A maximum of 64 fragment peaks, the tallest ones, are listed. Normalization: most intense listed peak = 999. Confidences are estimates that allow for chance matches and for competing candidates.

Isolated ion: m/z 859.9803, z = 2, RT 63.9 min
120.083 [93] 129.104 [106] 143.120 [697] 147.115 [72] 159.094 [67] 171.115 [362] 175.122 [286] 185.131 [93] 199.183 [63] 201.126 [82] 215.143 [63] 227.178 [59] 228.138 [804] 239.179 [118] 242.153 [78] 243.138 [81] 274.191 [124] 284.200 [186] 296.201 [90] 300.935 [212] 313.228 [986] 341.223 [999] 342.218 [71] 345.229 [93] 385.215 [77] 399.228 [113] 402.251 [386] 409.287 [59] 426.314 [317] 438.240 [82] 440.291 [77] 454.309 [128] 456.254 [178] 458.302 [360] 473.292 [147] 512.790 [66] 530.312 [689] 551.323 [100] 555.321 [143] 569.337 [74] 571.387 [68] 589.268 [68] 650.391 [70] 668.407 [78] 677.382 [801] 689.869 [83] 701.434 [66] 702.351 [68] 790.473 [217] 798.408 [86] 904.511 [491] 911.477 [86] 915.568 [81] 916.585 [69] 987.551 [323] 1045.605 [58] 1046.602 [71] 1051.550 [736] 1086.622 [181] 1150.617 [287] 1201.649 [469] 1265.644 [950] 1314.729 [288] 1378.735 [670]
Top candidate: GIGIIDVM[Oxidation]NLFGAGAVR - 99%
Mods: oxidation on M8
Calculated monoisotopic mass: 1717.9185 Da
Error: +16.0 ppm
Observed mass: 1717.946 Da
Residues whose order the peaks leave open: G1-I2
Explained peaks:
120.083 [93][immonium F] 129.104 [106][?] 143.120 [697][a_2] 147.115 [72][?] 159.094 [67][?] 171.115 [362][b_2] 175.122 [286][y_1] 185.131 [93][?] 199.183 [63][int II-CO] 201.126 [82][?] 215.143 [63][?] 227.178 [59][int II] 228.138 [804][b_3] 239.179 [118][?] 242.153 [78][?] 243.138 [81][?] 274.191 [124][y_2] 284.200 [186][int IGI] 296.201 [90][?] 300.935 [212][?] 313.228 [986][a_4] 341.223 [999][b_4] 342.218 [71][?] 345.229 [93][y_3] 385.215 [77][?] 399.228 [113][int GIID] 402.251 [386][y_4] 409.287 [59][?] 426.314 [317][a_5] 438.240 [82][?] 440.291 [77][?] 454.309 [128][b_5] 456.254 [178][?] 458.302 [360][?] 473.292 [147][y_5] 512.790 [66][?] 530.312 [689][y_6] 551.323 [100][b_6-H2O] 555.321 [143][?] 569.337 [74][b_6] 571.387 [68][?] 589.268 [68][?] 650.391 [70][b_7-H2O] 668.407 [78][b_7] 677.382 [801][y_7] 689.869 [83][y_13^2] 701.434 [66][?] 702.351 [68][?] 790.473 [217][y_8] 798.408 [86][?] 904.511 [491][y_9] 911.477 [86][b_9-H2O] 915.568 [81][?] 916.585 [69][?] 987.551 [323][y_10-CH4SO] 1045.605 [58][?] 1046.602 [71][?] 1051.550 [736][y_10] 1086.622 [181][y_11-CH4SO] 1150.617 [287][y_11] 1201.649 [469][y_12-CH4SO] 1265.644 [950][y_12] 1314.729 [288][y_13-CH4SO] 1378.735 [670][y_13]

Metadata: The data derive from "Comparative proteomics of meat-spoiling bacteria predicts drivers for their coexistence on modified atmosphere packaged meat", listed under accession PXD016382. Sample details: material: bacterial cells; medium: meat simulation medium; time: exponential growth phase. The digesting enzyme was trypsin. Instrument: Q Exactive HF-X; fragmentation: HCD.